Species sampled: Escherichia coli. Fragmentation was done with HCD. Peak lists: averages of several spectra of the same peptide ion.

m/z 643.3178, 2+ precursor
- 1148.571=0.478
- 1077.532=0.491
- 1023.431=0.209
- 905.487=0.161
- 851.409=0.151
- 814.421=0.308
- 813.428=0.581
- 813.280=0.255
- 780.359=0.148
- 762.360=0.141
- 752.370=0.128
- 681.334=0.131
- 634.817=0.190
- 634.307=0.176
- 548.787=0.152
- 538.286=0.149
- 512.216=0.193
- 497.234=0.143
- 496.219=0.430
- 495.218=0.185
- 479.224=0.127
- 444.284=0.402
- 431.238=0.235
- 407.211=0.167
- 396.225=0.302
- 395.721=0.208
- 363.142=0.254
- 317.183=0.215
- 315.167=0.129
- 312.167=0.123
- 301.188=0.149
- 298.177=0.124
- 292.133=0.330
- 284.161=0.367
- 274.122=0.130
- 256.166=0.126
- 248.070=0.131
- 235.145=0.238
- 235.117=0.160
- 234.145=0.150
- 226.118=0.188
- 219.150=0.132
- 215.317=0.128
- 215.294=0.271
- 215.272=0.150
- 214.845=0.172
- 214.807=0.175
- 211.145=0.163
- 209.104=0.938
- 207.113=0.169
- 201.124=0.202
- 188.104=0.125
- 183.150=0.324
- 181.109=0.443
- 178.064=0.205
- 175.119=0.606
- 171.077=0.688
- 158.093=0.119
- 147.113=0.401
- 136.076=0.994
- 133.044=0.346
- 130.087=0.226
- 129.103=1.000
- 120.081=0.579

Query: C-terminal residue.
Arginine, written R.

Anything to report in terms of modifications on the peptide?
Yes. On the peptide: carbamidomethylation on D3.

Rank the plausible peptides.
HAD(+57.02)NTLTFGPR
Reliability: near certain, 99%

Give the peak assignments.
imm F 120.081, y1-NH3 158.093, y1 175.119, a2 181.109, b2 209.104, y3-NH3 312.167, b3-H2O 363.142, y7 2+ 396.225, b8 2+ 479.224, precursor-H2O 2+ 634.307, precursor-H2O 2+ iso1 634.817, y8 905.487, y9 1077.532, y10 1148.571

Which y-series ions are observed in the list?
y1, y7, y8, y9 and y10.

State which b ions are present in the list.
b2 and b8.

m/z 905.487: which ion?
m/z 905.487 is assigned as y8, that is, the last 8 residues (NTLTFGPR), charge 1+.